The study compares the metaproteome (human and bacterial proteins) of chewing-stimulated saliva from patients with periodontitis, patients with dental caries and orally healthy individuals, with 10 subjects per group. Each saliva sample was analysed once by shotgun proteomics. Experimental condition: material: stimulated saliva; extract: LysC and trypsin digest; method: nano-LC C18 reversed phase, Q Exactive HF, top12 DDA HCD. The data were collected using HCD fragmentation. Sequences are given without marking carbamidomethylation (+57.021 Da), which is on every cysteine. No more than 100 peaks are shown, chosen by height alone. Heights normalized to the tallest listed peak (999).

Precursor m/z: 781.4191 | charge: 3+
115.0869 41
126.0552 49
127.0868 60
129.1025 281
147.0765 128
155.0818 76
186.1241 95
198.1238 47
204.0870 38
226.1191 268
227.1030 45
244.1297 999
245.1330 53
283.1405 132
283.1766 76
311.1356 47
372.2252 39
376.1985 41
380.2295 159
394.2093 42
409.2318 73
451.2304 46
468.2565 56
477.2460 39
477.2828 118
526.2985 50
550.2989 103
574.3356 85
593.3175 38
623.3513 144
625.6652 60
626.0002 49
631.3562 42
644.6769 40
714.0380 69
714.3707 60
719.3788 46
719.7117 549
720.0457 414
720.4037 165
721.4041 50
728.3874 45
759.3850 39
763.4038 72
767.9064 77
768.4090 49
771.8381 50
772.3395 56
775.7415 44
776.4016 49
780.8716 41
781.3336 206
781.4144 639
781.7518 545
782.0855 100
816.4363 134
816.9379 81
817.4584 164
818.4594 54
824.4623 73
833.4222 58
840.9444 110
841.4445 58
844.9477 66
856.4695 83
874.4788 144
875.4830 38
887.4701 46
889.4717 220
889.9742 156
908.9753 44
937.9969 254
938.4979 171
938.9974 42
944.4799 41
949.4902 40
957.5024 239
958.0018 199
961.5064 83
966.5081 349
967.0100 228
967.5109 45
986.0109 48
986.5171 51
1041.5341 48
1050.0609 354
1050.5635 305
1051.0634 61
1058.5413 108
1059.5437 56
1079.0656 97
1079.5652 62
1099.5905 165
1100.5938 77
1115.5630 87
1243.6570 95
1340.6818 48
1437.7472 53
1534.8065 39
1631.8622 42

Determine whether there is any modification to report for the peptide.
No reportable modification.

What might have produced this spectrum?
GQPKGPPPPGQPKNGGQPPPGQPK
Probability correct: 0.95
Could also be: n/a

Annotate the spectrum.
y3 at 372.2252, y5 at 526.2985, y6 at 623.3513, y7 at 720.4037, y17^2+ at 840.9444, y18^2+ at 889.4717, y19^2+ at 937.9969, y20^2+ at 966.5081, b3 at 283.1405, b5 at 468.2565, b9 at 856.4695, b15 at 1437.7472, b15^2+ at 719.3788, b19^2+ at 908.9753, b20^2+ at 957.5024, b21^2+ at 986.0109, y1-H2O at 129.1025, b4-NH3 at 394.2093, b5-NH3 at 451.2304, b5-NH3^2+ at 226.1191, precursor-NH3^3+ at 775.7415, precursor^3+ at 781.4144, internal PKG at 283.1766, internal PKGP at 380.2295, internal PPPGQ at 477.2460, internal PKGPP at 477.2828, internal PKGPPP at 574.3356, y7 isotope at 721.4041, precursor^3+ isotope at 781.7518, precursor^3+ 2nd isotope at 782.0855, y17^2+ isotope at 841.4445, y18^2+ isotope at 889.9742, y19^2+ isotope at 938.4979, y19^2+ 2nd isotope at 938.9974, b20^2+ isotope at 958.0018, y20^2+ isotope at 967.0100, y20^2+ 2nd isotope at 967.5109, b21^2+ isotope at 986.5171

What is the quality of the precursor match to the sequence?
The m/z should be 781.4170 in theory, so the error is +2.7 ppm.

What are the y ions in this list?
y3, y5, y6, y7, y17, y18, y19 and y20.

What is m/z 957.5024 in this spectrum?
m/z 957.5024 corresponds to b20^2+, i.e. the first 20 residues (GQPKGPPPPGQPKNGGQPPP), charge 2+.

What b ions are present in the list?
b3, b5, b9, b15, b19, b20 and b21.